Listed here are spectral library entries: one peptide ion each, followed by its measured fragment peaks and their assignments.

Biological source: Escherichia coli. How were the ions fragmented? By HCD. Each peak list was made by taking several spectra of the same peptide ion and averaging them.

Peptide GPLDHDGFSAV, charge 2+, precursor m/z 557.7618
{84.045, 7.8}
{84.081, 8.2}
{86.097, 100.0} (imm L/I)
{101.071, 10.1}
{110.072, 12.4} (imm H)
{115.087, 6.6}
{118.086, 39.2} (y1)
{120.081, 29.2} (imm F)
{127.087, 16.4} (a2)
{129.102, 11.8}
{130.086, 4.8}
{131.081, 7.1} (int SA-CO)
{131.118, 6.2}
{136.076, 5.4}
{143.118, 8.4}
{147.113, 9.2}
{155.081, 9.7} (b2)
{159.077, 13.8} (int SA)
{175.090, 5.0}
{175.119, 6.1}
{183.113, 4.8}
{185.165, 4.9}
{189.123, 21.4} (y2)
{201.123, 27.6} (int LD-CO)
{229.118, 28.7} (int LD)
{242.150, 8.6}
{383.192, 10.4} (b4)
{406.190, 8.5}
{642.382, 14.0}
{643.385, 25.3}
{644.386, 28.5}
{744.423, 5.8}
{755.421, 5.4}
{839.367, 9.9} (b8)
{885.526, 5.9}
{908.389, 11.6} (b9-H2O)
{926.399, 12.6} (b9)
{979.425, 5.4} (b10-H2O)
{997.436, 10.5} (b10)
{1000.560, 7.3}
Match confidence: confident, 99%

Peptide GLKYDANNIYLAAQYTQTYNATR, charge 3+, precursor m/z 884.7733
{185.129, 8.1} (int LA)
{200.103, 24.9} (int AQ)
{201.124, 9.1}
{225.099, 8.9}
{249.160, 14.8}
{271.140, 7.4} (int AAQ)
{276.167, 17.3} (y2)
{279.098, 20.0} (int YD)
{347.204, 20.7} (y3)
{375.165, 7.0}
{452.222, 8.8}
{461.245, 26.6} (y4)
{624.314, 29.1} (y5)
{725.359, 67.4} (y6)
{836.393, 7.0} (y7-NH3)
{838.461, 17.0}
{853.419, 53.0} (y7)
{876.419, 25.2} (b8)
{937.450, 7.9} (y8-NH3)
{951.532, 8.2}
{954.463, 100.0} (y8)
{972.483, 6.5} (b9-NH3)
{989.503, 26.7} (b9)
{1052.593, 16.0}
{1100.506, 8.2} (y9-NH3)
{1114.476, 9.4}
{1117.524, 87.4} (y9)
{1151.651, 6.5}
{1152.581, 25.1} (b10)
{1201.518, 18.8}
{1228.563, 20.9} (y10-NH3)
{1245.588, 45.5} (y10)
{1316.626, 44.0} (y11)
{1336.688, 9.4} (b12)
{1387.659, 36.0} (y12)
{1429.657, 6.8}
{1500.736, 9.0} (y13)
{1663.810, 7.2} (y14)
{1664.804, 9.5} (y14 13C)
{1928.431, 6.7}
Match confidence: confident, 99%